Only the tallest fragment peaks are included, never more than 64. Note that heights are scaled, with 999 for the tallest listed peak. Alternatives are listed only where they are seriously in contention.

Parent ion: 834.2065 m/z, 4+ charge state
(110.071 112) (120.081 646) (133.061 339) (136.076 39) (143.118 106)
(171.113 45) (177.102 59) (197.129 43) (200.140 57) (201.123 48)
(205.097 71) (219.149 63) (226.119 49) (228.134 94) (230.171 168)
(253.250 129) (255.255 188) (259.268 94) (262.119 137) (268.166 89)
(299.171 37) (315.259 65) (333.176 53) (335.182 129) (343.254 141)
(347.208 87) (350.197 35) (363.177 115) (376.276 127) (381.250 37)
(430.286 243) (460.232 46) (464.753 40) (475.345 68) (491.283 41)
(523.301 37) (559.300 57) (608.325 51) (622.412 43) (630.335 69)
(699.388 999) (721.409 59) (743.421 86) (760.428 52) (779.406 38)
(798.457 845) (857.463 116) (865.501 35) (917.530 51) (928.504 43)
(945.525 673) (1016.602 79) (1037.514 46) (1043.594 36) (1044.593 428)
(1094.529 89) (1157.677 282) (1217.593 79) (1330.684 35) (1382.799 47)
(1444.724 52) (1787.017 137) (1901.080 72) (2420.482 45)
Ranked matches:
* [TMT6plex]-LSPGDVFVIPAGHPVAINASSDLNLIGFGIN, 90%
Modifications: a TMT 6/10/11-plex tag on the N-terminus
Elemental formula: C150[13C]4H242N37[15N]O44
Monoisotopic mass: 3332.7972 Da
Error: -0.1 ppm
Intensity explained: 74%
Backbone bonds with an ion: 11 of 30
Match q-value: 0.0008
Measured neutral mass: 3332.797 Da
Peptide ends: one end was not made by the enzyme
Stretches of unproven order: P3-D5, P10-G12, P14-A16, I17-I30
Fragment matches: 110.07 (immonium H) | 120.08 (immonium F) | 133.06 (y1) | 143.12 (int(VA-CO)) | 171.11 (int(VA)) | 177.10 (int(GF-CO)) | 197.13 (int(PV)) | 205.10 (int(GF)) | 226.12 (int(PAG)) | 228.13 (y2-H2O) | 230.17 (tag ion) | 262.12 (int(GFG)) | 268.17 (int(PVA)) | 299.17 (int(AIN)) | 315.26 (a1) | 343.25 (b1) | 363.18 (int(PAGH)) | 381.25 (int(VIPA)) | 430.29 (b2) | 460.23 (int(PAGHP)) | 559.30 (int(PAGHPV)) | 699.39 (b5) | 760.43 (b13 2+) | 798.46 (b6) | 917.53 (a7) | 945.53 (b7) | 1016.60 (a8) | 1044.59 (b8) | 1157.68 (b9) | 1382.80 (b12) | 1787.02 (b16)

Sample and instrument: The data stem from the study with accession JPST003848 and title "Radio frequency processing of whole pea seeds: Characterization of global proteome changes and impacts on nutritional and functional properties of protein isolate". The sample is from Lathyrus oleraceus subsp. oleraceus. Sample details: material: seed protein isolate. Proteins were digested with trypsin. The mass spectrometer used for acquisition was Q Exactive.